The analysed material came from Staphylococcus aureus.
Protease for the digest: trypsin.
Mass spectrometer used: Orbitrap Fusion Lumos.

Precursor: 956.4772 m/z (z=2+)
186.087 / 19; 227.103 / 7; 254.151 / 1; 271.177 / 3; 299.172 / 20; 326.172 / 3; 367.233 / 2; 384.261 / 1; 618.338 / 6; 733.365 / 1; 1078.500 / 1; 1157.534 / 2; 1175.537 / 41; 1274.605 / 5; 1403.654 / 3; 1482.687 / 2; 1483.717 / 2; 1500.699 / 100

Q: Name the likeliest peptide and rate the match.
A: ANLIPEVPSEEDLSWGR (prob. 0.99)

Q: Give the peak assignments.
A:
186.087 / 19 [b2]; 227.103 / 7 [internal PE]; 254.151 / 1 [?]; 271.177 / 3 [a3]; 299.172 / 20 [b3]; 326.172 / 3 [internal PEV]; 367.233 / 2 [?]; 384.261 / 1 [?]; 618.338 / 6 [y5]; 733.365 / 1 [y6]; 1078.500 / 1 [?]; 1157.534 / 2 [y10-H2O]; 1175.537 / 41 [y10]; 1274.605 / 5 [y11]; 1403.654 / 3 [y12]; 1482.687 / 2 [y13-H2O]; 1483.717 / 2 [?]; 1500.699 / 100 [y13]

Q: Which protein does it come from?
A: Glutamate--tRNA ligase (gltX, P67021), residues 348 to 364.